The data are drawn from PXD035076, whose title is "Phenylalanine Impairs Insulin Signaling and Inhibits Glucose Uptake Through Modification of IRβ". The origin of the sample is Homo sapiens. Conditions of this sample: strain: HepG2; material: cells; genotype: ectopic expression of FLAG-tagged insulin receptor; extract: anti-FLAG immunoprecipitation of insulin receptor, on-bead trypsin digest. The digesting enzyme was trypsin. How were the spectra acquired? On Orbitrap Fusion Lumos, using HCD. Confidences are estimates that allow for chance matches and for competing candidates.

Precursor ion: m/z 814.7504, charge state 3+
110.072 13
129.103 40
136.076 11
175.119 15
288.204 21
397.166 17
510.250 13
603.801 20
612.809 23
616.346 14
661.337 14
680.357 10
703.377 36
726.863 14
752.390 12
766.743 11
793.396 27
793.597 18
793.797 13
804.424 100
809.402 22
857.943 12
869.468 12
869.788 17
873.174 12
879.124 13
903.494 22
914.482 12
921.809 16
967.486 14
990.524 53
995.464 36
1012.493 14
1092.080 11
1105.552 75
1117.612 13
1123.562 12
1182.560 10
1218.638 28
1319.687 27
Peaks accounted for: 110.072 = imm(H); 175.119 = y(1); 288.204 = y(2); 397.166 = b(3); 510.250 = b(4); 603.801 = b(10)-18^2; 612.809 = b(10)^2; 616.346 = y(5); 703.377 = y(6); 726.863 = b(12)^2; 804.424 = y(7); 809.402 = b(7); 903.494 = y(8); 990.524 = y(9); 995.464 = b(8); 1092.080 = y(19)^2; 1105.552 = y(10); 1123.562 = b(9); 1218.638 = y(11); 1319.687 = y(12)
Sequence: VC[Carbamidomethyl]HLLEGE[Carbamidomethyl]KTIDSVTSAQELR (about even, 45%); VC[Carbamidomethyl]HLLE[Carbamidomethyl]GEKTIDSVTSAQELR (less likely, 15%); anything else (about even, 40%)
Observed mass: 2441.229 Da